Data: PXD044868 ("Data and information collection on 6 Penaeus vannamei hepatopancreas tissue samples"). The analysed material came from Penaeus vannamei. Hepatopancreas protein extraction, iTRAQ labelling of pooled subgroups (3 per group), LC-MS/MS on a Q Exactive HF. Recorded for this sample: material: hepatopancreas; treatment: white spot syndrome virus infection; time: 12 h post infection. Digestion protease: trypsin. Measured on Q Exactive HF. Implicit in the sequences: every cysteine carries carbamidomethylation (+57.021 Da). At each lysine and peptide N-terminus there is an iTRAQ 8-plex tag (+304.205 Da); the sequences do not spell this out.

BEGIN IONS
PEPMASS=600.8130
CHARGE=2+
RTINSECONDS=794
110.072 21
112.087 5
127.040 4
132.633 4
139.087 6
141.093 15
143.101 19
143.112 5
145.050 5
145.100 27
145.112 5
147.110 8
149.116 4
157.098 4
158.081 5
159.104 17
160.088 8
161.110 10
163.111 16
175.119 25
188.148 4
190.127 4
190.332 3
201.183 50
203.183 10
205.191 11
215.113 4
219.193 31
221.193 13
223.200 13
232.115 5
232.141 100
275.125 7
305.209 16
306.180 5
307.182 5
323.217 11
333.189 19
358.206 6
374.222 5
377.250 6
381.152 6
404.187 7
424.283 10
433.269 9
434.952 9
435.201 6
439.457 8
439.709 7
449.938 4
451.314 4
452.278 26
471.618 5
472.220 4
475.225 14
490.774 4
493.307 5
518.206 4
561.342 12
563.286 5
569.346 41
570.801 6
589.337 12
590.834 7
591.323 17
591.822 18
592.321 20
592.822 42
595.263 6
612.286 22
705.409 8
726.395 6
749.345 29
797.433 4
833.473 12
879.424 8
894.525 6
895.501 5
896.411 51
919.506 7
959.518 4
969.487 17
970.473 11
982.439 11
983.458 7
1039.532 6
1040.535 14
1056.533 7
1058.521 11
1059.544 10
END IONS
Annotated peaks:
ion	m/z
y1	175.119
y2	232.141
y4	404.187
y5	475.225
y6	612.286
y7	749.345
b1	452.278
b2	589.337
b3	726.395
b4	797.433
b6	969.487
y2-NH3	215.113
y6-NH3	595.263
a1	424.283
a2	561.342
int HAGD	381.152
imm(H)	110.072
imm(R-NH3)	112.087
Matches:
* FHHAGDGR, 99%
Modifications: only the fixed ones; Chemical formula: C45[13C]7H77N18[15N]O14; Precursor error: +1.0 ppm; Neutral mass: 1199.611 Da; Residues the ladder does not order: G5-D6